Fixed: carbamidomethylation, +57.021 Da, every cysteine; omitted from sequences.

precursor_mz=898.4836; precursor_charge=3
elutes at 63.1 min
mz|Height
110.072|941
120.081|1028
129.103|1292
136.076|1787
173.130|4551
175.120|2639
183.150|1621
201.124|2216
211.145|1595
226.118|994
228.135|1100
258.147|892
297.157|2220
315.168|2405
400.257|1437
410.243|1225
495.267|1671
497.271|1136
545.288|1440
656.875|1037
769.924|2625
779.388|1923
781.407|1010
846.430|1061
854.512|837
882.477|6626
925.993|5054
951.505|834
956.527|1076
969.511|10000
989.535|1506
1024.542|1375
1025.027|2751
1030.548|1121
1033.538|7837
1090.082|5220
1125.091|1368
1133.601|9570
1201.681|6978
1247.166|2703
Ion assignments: y17^2+ at 969.51, y20^2+ at 1133.60, y18^2+ at 1033.54, y15^2+ at 882.48, y19^2+ at 1090.08, y16^2+ at 925.99, a2 at 173.13, y18-17^2+ at 1025.03, y23^2+ at 1247.17, y1 at 175.12, y13^2+ at 769.92, b4 at 315.17, b4-18 at 297.16, b2 at 201.12, b20^2+ at 1024.54, y20-17^2+ at 1125.09, b5-18 at 410.24, b6-18 at 497.27, internal NL at 228.14, y8 at 956.53, y11^2+ at 656.88, internal PQ at 226.12, b3 at 258.15
Matches:
  SIGGLSLQSSPQPESLRPVNLTQER - near certain, 99%
Molecular formula: C114H193N35O40 | Calculated monoisotopic mass: 2692.4144 Da | Error: +5.4 ppm | Cleavages seen: 14 of 24 | Protein's organism: Homo sapiens | Order taken from the database: S1-I2, P11-Q12, P13-E14, S15-R17, P18-N20, L21-E24

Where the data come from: The biological material was derived from Homo sapiens. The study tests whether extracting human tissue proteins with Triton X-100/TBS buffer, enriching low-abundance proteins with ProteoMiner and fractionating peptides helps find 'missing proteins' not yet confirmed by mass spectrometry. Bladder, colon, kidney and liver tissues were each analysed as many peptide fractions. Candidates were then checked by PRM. Experimental condition: material: liver tissue; method: LC-MS/MS, Q Exactive HF. For these spectra the fragmentation method was HCD.